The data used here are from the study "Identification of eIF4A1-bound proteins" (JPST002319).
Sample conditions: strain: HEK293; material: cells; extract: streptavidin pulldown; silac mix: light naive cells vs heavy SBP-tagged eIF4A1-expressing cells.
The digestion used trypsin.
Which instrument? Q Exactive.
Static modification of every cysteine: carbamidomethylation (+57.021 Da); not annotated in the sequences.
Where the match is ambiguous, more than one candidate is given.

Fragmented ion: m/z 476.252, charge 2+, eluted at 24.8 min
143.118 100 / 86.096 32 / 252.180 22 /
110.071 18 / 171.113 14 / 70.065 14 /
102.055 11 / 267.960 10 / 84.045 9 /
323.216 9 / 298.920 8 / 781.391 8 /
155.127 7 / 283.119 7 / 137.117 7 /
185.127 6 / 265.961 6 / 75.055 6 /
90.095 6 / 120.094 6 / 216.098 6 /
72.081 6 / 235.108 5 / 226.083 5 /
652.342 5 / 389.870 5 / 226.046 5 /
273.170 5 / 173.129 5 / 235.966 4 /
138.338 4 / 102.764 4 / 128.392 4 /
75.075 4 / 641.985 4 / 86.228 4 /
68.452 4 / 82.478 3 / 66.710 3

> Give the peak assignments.
ion	m/z
y1 +K[+8.0142]	155.127
y2 +P	252.180
y3 +A	323.216
y7	781.391
b2 +GI	171.113
y1-H2O	137.117
a2	143.118
int. SQ	216.098
imm(P)	70.065
imm(E-H2O)	84.045
imm(L/I)	86.096
imm(E)	102.055

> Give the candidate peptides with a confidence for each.
GIENSQAPK[+8.0142] (0.99)

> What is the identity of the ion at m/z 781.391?
The identity of the m/z 781.391 peak is y7: the last 7 residues (ENSQAPK), charge 1+.

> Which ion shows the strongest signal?
m/z 143.118 represents a2, namely the first 2 residues (GI), charge 1+, minus CO.

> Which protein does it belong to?
Inhibitor of Bruton tyrosine kinase (IBTK, Q9P2D0), residues 1231 to 1239.

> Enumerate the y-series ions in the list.
y1, y2, y3 and y7.